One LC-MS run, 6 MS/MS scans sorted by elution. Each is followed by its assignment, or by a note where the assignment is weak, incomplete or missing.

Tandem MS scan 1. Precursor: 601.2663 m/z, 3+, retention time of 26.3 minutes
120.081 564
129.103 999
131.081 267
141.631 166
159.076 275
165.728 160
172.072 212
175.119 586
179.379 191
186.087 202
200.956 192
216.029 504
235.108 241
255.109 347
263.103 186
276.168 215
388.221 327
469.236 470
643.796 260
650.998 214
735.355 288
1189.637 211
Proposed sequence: unidentified

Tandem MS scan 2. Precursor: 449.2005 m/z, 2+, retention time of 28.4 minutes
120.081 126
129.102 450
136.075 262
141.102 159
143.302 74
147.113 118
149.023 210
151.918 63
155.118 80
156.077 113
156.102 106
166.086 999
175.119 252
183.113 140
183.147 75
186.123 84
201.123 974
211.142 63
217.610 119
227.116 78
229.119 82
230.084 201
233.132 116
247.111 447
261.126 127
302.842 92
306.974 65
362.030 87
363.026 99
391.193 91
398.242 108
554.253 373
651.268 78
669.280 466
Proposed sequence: unassigned

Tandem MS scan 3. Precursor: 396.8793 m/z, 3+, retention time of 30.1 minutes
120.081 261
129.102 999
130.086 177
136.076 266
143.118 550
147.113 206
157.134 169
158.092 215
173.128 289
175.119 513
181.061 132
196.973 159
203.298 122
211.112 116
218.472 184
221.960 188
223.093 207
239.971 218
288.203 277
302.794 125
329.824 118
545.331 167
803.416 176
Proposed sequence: KQEEEEKLR (fairly confident, 90%)
Formula: C49H85N15O19; Matched intensity: 28%; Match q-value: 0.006; From protein: Uncharacterized protein (AnigIFM63604_008774, A0A9W6A422)
Fragment annotation:
120.081 261 b2-H2O++
129.102 999 ?
130.086 177 ?
136.076 266 ?
143.118 550 ?
147.113 206 ?
157.134 169 ?
158.092 215 y1-NH3
173.128 289 ?
175.119 513 y1
181.061 132 ?
196.973 159 ?
203.298 122 ?
211.112 116 ?
218.472 184 ?
221.960 188 ?
223.093 207 ?
239.971 218 ?
288.203 277 y2
302.794 125 ?
329.824 118 ?
545.331 167 y4
803.416 176 y6

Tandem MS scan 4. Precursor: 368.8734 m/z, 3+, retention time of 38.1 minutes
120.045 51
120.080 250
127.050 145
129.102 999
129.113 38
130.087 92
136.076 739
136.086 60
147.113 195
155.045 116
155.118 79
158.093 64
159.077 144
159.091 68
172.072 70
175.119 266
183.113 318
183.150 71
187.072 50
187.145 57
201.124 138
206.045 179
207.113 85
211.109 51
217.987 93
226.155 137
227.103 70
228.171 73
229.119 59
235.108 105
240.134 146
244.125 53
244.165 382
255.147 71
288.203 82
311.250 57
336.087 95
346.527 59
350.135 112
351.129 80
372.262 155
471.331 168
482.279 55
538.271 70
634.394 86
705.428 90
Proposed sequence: no peptide assigned

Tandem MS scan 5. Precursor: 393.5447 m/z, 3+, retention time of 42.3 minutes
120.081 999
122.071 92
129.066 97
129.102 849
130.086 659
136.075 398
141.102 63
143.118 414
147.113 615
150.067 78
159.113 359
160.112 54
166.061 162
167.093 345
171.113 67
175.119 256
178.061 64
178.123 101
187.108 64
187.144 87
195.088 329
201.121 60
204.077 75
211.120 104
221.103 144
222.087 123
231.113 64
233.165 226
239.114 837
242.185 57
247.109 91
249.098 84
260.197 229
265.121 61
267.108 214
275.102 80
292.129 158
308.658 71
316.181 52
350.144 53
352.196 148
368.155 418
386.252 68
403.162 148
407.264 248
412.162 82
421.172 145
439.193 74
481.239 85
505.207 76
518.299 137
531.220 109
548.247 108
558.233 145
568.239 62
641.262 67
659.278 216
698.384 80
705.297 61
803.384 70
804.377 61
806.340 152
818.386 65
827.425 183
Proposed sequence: ITHEYQFIK (fairly confident, 85%); alternatively other (doubtful, 15%)
Formula: C56H83N13O15; Matched intensity: 48%; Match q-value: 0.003
Fragment annotation:
120.081 999 Imm-F
122.071 92 ?
129.066 97 ?
129.102 849 y1-H2O
130.086 659 y1-NH3
136.075 398 Imm-Y
141.102 63 ?
143.118 414 ?
147.113 615 y1
150.067 78 ?
159.113 359 ?
160.112 54 ?
166.061 162 ?
167.093 345 ?
171.113 67 ?
175.119 256 ?
178.061 64 ?
178.123 101 ?
187.108 64 ?
187.144 87 a2
195.088 329 ?
201.121 60 ?
204.077 75 ?
211.120 104 ?
221.103 144 ?
222.087 123 ?
231.113 64 ?
233.165 226 ?
239.114 837 ?
242.185 57 y2-H2O
247.109 91 ?
249.098 84 ?
260.197 229 y2
265.121 61 ?
267.108 214 ?
275.102 80 ?
292.129 158 ?
308.658 71 ?
316.181 52 ?
350.144 53 internal-THE-H2O
352.196 148 b3
368.155 418 internal-THE
386.252 68 ?
403.162 148 internal-EYQ-H2O
407.264 248 y3
412.162 82 ?
421.172 145 internal-EYQ
439.193 74 internal-YQF
481.239 85 b4
505.207 76 ?
518.299 137 y4-NH3
531.220 109 internal-THEY
548.247 108 ?
558.233 145 ?
568.239 62 internal-EYQF
641.262 67 ?
659.278 216 ?
698.384 80 y5
705.297 61 ?
803.384 70 ?
804.377 61 ?
806.340 152 ?
818.386 65 ?
827.425 183 y6

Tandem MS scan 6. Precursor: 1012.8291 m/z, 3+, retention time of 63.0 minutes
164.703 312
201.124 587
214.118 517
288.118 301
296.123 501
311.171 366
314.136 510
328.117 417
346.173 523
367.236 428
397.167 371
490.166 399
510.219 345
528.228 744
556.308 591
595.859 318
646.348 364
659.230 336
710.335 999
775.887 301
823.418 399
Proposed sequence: no peptide assigned

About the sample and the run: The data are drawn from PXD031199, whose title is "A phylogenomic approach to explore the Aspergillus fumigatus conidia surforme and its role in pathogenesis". Sample conditions: material: conidial surface peptides (trypsin shaving); medium: potato dextrose agar. The protease used was trypsin. Instrument of acquisition: Q Exactive HF.